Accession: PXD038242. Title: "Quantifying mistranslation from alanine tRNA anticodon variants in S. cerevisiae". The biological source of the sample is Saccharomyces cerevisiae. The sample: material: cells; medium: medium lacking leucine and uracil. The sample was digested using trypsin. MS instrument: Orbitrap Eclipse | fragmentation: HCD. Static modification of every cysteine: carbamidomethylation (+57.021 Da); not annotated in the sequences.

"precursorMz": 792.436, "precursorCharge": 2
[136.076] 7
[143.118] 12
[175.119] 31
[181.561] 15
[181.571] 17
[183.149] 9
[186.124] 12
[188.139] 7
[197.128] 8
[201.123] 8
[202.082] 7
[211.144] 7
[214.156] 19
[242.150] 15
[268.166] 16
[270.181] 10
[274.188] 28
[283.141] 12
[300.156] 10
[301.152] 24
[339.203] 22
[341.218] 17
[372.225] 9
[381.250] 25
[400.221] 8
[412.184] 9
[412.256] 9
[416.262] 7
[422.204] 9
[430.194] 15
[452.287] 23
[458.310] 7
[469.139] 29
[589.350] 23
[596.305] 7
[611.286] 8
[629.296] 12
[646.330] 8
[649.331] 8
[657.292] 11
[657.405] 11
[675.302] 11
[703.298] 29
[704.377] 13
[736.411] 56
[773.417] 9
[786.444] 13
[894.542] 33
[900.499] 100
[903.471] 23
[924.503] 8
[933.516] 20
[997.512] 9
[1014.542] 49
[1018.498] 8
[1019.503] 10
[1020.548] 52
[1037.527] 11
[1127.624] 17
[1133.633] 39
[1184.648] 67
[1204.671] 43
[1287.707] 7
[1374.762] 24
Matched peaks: {"y1 +R": 175.119, "y3 +K[Acetyl]I": 458.310, "y4 +M": 589.350, "y5 +D": 704.377, "y7 +PV": 900.499, "y8 +N": 1014.542, "y9 +L": 1127.624, "y10 +G": 1184.648, "b3 +VSN": 301.152, "b4 +V": 400.221, "y8-NH3": 997.512, "b3-H2O": 283.141, "a4": 372.225, "internal-VGL": 270.181, "imm. K(ac)": 143.118}
Shortlist:
  VSNVGLNPVDMK[Acetyl]IR [99%]
Modifications: acetylation on K12
Chemical formula: C68H118N20O21S
Calculated monoisotopic mass: 1582.8501 Da
Organism: Saccharomyces cerevisiae
Measured neutral mass: 1582.857 Da